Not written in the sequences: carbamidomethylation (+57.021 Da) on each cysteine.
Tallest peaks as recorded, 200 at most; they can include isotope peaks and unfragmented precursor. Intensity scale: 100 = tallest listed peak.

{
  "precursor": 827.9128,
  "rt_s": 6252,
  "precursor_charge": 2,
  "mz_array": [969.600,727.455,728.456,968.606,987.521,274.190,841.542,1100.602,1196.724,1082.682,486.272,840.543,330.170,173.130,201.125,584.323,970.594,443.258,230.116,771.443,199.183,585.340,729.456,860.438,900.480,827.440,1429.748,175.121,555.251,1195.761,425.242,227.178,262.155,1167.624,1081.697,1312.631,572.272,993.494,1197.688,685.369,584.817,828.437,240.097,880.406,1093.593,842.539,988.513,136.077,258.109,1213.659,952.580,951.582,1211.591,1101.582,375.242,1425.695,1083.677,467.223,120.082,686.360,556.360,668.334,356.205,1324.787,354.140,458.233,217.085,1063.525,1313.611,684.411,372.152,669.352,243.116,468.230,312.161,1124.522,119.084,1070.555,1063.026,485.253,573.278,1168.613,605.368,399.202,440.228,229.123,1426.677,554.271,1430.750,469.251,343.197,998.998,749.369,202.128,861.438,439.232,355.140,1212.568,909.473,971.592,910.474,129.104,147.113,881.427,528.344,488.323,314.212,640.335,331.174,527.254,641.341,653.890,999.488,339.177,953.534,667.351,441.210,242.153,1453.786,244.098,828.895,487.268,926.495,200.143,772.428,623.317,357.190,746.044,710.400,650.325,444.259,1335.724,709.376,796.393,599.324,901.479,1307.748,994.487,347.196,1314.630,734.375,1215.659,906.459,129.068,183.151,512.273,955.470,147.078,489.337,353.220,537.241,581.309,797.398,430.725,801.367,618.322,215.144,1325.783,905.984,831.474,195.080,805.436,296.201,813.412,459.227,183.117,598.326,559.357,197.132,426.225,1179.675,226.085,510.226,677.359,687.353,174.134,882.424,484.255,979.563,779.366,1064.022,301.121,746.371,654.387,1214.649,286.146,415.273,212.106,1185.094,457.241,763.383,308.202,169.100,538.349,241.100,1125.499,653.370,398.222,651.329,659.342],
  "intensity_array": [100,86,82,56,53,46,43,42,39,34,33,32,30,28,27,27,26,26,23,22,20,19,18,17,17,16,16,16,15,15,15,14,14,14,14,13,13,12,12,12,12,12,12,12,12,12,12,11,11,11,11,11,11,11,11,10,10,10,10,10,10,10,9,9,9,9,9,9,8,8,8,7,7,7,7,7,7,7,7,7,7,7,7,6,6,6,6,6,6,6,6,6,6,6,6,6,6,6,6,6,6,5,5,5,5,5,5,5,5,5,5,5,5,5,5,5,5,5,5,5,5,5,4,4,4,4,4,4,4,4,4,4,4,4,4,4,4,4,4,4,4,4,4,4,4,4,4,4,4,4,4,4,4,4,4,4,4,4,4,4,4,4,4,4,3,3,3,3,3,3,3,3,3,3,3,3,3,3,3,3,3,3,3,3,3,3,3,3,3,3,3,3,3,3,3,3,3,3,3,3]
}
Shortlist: {"TQLTSMLMMNLESR": "80%"}
Measured neutral mass: 1653.811 Da
Peak assignments: y1 175.121, b2-H2O 212.106, b2 230.116, y2 262.155, b3 343.197, y4-H2O 486.272, y5 618.322, y6 749.369, y7 880.406, b8 906.459, y8 993.494, y9 1124.522, y10 1211.591, y11 1312.631, y12 1425.695

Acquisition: The biological material was derived from Homo sapiens. Conditions of this sample: strain: HK-2; material: cells. The protease used was trypsin. Recorded with HCD fragmentation (instrument: Q Exactive).